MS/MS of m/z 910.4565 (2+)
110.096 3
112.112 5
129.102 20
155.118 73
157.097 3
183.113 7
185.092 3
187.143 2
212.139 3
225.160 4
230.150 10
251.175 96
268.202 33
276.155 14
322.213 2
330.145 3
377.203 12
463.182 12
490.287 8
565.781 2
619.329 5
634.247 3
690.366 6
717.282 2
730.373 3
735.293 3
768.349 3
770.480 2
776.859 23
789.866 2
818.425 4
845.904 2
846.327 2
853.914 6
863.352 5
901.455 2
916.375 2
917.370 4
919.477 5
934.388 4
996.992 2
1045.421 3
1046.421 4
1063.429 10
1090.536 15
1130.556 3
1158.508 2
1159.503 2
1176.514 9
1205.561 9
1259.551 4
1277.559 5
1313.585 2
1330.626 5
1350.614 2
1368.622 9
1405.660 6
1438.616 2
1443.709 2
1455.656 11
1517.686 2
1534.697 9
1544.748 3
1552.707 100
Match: (+26.02)-LKPSYDGNTQAELTKE [0.75]; alternatively none of these [0.25]
Neutral mass: 1818.898 Da
Peak annotations: y2 (276.16), y3 (377.20), y4 (490.29), y5 (619.33), y6 (690.37), y7 (818.43), y8 (919.48), y10 (1090.54), y11 (1205.56), y12 (1368.62), y13 (1455.66), y14 (1552.71), y14(2+) (776.86), b2 (268.20), b6 (730.37), b10 (1130.56), b10(2+) (565.78), b12 (1330.63), b13 (1443.71), b14 (1544.75), y12-H2O (1350.61), y14-H2O (1534.70), y14-NH3(2+) (768.35), b2-NH3 (251.18), a1 (112.11), int PS-CO (157.10), int PS (185.09), int TK-H2O (212.14), int TK (230.15), int PSYD (463.18), int PSYDGN (634.25)

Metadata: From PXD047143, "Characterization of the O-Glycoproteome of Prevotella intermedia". Organism: Prevotella intermedia ATCC 25611 = DSM 20706. Sample details: strain: ATCC 25611. Enzymatic digestion was performed using trypsin. Analysis was carried out on Orbitrap Fusion Lumos.